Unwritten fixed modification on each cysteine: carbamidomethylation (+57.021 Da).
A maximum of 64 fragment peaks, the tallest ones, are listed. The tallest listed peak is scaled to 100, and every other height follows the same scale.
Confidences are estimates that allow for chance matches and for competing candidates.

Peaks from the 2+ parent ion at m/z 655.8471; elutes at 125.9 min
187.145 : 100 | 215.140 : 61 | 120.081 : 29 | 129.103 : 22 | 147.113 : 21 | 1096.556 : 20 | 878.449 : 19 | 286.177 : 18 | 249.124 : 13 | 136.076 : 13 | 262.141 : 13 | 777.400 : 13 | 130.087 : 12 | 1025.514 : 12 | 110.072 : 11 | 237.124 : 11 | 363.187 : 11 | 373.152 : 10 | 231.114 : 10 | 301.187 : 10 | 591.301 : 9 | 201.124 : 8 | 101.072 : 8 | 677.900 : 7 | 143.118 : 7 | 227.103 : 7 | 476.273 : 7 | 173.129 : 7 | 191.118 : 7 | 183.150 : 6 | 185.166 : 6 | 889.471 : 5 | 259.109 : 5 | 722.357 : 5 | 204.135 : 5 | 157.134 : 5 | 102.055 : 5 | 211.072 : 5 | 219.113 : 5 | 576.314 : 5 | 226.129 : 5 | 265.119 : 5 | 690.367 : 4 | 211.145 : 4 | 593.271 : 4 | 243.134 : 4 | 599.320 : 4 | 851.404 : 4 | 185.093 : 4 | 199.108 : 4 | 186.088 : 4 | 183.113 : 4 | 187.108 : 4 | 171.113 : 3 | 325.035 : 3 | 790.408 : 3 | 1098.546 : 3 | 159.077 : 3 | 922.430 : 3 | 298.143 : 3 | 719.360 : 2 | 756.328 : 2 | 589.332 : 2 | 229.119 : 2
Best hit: TLAFTSVDLTN(+0.98)K (99%)
Modifications: deamidation on N11
Formula: C58H95N13O21
Intensity explained: 66%
From protein: Acyl-coenzyme A thioesterase 13 (ACOT13, Q9NPJ3)
Residues: 112-123
Protein's organism: Homo sapiens
Neutral mass: 1309.680 Da
Residues whose order the peaks leave open: T1-L2
Annotation: Imm-F 120.081 | y1-H2O 129.103 | y1-NH3 130.087 | y1 147.113 | internal-SV 187.108 | a2 187.145 | internal-AF-CO 191.118 | internal-DL-CO 201.124 | b2 215.140 | internal-AF 219.113 | internal-DL 229.119 | internal-FT-H2O 231.114 | internal-FT 249.124 | y2 262.141 | b3 286.177 | y3 363.187 | y4 476.273 | y5 591.301 | y6 690.367 | y7 777.400 | y8 878.449 | y9 1025.514 | y10 1096.556

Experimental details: The sample comes from Homo sapiens. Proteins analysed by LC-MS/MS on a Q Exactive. Recorded for this sample: method: Q Exactive, LC-MS/MS. Digestion was done with trypsin. The experiment used HCD for fragmentation.